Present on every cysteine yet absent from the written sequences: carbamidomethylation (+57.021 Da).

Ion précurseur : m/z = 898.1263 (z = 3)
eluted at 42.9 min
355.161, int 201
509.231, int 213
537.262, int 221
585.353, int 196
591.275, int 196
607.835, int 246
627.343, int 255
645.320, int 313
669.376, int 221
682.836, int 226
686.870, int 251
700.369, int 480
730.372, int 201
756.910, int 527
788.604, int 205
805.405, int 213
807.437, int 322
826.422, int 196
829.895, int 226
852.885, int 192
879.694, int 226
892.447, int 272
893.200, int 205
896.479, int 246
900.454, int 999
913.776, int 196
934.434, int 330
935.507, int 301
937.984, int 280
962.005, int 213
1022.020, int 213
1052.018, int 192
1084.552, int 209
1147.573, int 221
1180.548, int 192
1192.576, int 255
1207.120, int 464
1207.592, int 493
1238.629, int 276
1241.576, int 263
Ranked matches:
#1 QAFRPLLPDVDFITFNNEADLEK (tentative, 60%)
#2 something else (tentative, 40%)
Measured neutral mass: 2691.357 Da
Labelled peaks:
700.369 → b_12(2+)
756.910 → b_13(2+)
807.437 → b_14(2+)
892.447 → p-NH3(3+)
937.984 → b_16(2+)
1180.548 → y_10
1238.629 → y_21-NH3(2+)

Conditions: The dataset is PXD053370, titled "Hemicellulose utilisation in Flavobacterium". Origin (species): Flavobacterium sp. F52. Sample conditions: strain: DSM2064 (UW101); material: whole cells; medium: minimal A medium with xyloglucan. The enzyme used for digestion was trypsin. Acquired on Orbitrap Fusion.